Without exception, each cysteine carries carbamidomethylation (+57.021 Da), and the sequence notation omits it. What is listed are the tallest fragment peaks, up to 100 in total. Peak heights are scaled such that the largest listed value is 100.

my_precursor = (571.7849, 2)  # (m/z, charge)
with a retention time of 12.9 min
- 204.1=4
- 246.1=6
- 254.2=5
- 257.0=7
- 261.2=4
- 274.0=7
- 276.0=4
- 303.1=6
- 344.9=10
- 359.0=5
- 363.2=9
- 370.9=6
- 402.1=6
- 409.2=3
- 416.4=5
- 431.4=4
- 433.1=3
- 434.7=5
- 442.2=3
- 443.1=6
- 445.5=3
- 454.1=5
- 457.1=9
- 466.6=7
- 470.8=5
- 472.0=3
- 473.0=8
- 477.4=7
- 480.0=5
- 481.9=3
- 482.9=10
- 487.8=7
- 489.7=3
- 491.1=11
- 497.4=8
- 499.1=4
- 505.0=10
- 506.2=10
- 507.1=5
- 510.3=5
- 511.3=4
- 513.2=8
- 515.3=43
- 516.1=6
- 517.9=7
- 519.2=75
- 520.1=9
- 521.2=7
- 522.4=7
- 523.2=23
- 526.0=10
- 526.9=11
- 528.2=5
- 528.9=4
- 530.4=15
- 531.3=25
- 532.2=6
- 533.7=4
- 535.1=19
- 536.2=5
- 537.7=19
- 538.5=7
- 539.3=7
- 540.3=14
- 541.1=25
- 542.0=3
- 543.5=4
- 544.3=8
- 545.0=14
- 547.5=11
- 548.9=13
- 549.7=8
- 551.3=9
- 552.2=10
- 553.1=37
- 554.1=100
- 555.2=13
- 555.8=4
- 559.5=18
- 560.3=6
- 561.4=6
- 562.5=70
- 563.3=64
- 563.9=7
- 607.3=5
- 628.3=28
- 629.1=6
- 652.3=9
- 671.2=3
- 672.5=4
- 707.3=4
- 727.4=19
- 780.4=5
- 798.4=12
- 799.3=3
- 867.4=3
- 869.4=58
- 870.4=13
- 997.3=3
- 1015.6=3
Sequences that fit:
#1 ICAAVHQSEK (near certain)
Bonds covered: 7 of 9; Order taken from the database: I1-C2, E9-K10
Fragment assignments:
246.1 a2
274.0 b2
363.2 y3
491.1 y4
515.3 b5 or y9++
562.5 precursor-H2O++
628.3 y5
629.1 y5 M+1
652.3 b6
727.4 y6
798.4 y7
799.3 y7 M+1
867.4 b8
869.4 y8
870.4 y8 M+1

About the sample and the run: Proteins were subjected to digestion with trypsin. Fragmentation: CID. Fragments were measured at unit resolution, so match them within 0.5 m/z.